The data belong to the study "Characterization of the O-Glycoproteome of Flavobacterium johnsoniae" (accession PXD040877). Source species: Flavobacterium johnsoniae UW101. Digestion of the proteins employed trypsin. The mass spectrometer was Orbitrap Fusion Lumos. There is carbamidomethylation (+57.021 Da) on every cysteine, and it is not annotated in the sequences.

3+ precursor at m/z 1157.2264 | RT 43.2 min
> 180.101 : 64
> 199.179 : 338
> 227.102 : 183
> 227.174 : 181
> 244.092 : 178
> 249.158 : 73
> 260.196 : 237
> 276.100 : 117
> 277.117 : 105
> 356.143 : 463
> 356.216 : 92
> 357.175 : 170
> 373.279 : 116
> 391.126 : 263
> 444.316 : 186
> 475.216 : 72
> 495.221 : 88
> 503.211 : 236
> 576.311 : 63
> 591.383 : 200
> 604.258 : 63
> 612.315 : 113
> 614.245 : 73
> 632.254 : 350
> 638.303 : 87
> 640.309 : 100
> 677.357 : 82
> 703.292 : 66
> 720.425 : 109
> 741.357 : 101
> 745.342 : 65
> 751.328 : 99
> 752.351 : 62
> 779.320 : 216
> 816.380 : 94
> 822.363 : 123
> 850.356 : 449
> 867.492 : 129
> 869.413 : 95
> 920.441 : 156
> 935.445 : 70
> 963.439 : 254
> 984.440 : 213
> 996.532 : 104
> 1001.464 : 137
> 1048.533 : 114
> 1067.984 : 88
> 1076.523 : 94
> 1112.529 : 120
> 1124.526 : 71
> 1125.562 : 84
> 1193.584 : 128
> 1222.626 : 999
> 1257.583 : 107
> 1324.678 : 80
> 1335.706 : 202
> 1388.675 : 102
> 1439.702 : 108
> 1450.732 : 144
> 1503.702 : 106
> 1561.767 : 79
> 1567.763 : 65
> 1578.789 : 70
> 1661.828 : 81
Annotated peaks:
ion	m/z
y(2) +LK	260.20
y(3) +I	373.28
y(4) +A	444.32
y(5) +F	591.38
y(6) +E	720.43
y(7) +F	867.49
y(8) +E	996.53
y(9) +E	1125.56
y(10) +P	1222.63
y(11) +L	1335.71
y(12) +D	1450.73
y(13) +Q	1578.79
b(2) +LI	227.17
b(3) +E	356.22
b(5) +M[+15.9949]H	640.31
b(6) +T	741.36
b(7) +Q	869.41
b(8) +D	984.44
b(9) +K	1112.53
b(10)(2+) +Y	638.30
b(11) +I	1388.68
b(12) +D	1503.70
b(12)(2+)	752.35
b(13)(2+) +Q	816.38
b(17)(2+)	1067.98
b(18)(2+) +L	1124.53
y(13)-17	1561.77
y(14)-64	1661.83
b(5)-64	576.31
b(6)-64	677.36
b(8)-64	920.44
b(9)-64	1048.53
b(10)-18	1257.58
b(11)-64	1324.68
b(12)-64	1439.70
b(13)-64	1567.76
b(16)-18(2+)	1001.46
a(2)	199.18
a(5)	612.32
int. PE	227.10
int. QD	244.09
int. M[+15.9949]Q	276.10
int. EF	277.12
int. PEE	356.14
int. IDQ	357.18
int. M[+15.9949]QD	391.13
int. FEFA	495.22
int. PEEF	503.21
int. PEEFE	632.25
int. PEEFEF	779.32
Call: LIEM[+15.9949]HTQDKYIDQIM[+15.9949]QDLPEEFEFAILK, 0.99
Modified residues: oxidation on M4 and oxidation on M15
Chemical formula: C156H241N35O50S2
Calculated mass: 3468.6833 Da
Error: -7.5 ppm
Matched intensity: 83%
Protein's organism: Flavobacterium johnsoniae
Neutral mass: 3468.657 Da
Residues the ladder does not order: M4-H5, I14-M15, L27-K28